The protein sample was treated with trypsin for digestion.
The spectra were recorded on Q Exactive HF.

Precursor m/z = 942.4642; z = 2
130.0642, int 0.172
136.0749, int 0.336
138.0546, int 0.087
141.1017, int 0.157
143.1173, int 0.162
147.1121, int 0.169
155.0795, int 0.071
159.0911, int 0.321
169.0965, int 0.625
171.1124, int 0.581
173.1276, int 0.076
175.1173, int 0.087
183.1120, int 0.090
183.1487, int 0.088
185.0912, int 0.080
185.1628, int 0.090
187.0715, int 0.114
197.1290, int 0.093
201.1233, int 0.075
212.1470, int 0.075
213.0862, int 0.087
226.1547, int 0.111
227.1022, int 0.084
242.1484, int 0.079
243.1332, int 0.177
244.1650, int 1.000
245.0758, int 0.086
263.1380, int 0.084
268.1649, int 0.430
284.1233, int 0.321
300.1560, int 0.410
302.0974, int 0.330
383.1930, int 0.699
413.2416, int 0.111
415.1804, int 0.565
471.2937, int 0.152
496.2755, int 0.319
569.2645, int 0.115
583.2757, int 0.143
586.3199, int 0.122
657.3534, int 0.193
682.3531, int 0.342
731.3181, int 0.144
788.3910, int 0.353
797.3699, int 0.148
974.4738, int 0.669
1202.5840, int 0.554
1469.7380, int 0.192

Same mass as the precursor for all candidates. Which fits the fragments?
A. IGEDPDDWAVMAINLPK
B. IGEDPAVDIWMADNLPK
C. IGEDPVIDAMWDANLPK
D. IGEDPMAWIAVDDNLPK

Chosen: B (IGEDPAVDIWMADNLPK).

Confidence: secure
Marked peaks: 244.1650 = y2, 383.1930 = DPAV internal, 974.4738 = y8, 169.0965 = PA internal, 171.1124 = b2, 415.1804 = b4, 1202.5840 = y10, 268.1649 = PAV internal, 300.1560 = b3, 788.3910 = y7, 682.3531 = PAVDIW internal, 302.0974 = GED internal, 159.0911 = immonium W, 284.1233 = DPA internal, 496.2755 = PAVDI internal, 657.3534 = y6, 1469.7380 = y13, 147.1121 = y1, 143.1173 = a2, 141.1017 = PA-28 internal, 471.2937 = y4, 797.3699 = b8, 583.2757 = b6, 586.3199 = y5, 187.0715 = GE internal, 226.1547 = y2-18, 213.0862 = DP internal, 245.0758 = ED internal, 185.0912 = DP-28 internal